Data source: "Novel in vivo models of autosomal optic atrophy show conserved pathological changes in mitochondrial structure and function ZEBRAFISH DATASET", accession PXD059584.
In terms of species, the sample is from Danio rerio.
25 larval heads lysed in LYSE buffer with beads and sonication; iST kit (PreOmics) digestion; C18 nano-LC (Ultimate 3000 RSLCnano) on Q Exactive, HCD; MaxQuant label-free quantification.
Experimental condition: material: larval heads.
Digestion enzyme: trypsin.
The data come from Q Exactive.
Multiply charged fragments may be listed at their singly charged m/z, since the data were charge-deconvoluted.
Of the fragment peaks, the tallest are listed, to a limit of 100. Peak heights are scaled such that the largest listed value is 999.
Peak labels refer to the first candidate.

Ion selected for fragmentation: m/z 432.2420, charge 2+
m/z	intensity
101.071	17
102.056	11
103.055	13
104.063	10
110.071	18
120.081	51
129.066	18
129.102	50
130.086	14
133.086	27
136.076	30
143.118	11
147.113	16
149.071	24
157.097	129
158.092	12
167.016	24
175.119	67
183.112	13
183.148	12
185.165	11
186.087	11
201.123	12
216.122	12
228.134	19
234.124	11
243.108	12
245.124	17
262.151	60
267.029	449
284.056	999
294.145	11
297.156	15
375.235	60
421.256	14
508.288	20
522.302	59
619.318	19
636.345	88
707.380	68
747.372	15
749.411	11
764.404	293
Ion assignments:
175.119 → y1 +R
262.151 → y2 +S
375.235 → y3 +L
522.302 → y4 +F
636.345 → y5 +N
707.380 → y6 +A
764.404 → y7 +G
157.097 → b2 +VG
228.134 → b3 +A
158.092 → y1-NH3
245.124 → y2-NH3
619.318 → y5-NH3
747.372 → y7-NH3
129.102 → a2
243.108 → internal-GAN
120.081 → immonium F
Top candidate: VGANFLSR - confident
Calculated monoisotopic mass: 862.4661 Da
Precursor error: +3.9 ppm
Explained intensity: 36%
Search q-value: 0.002
Source protein: Aspartate aminotransferase (got2b, Q7ZWF5)
Residues: 138-145
Neutral mass: 862.469 Da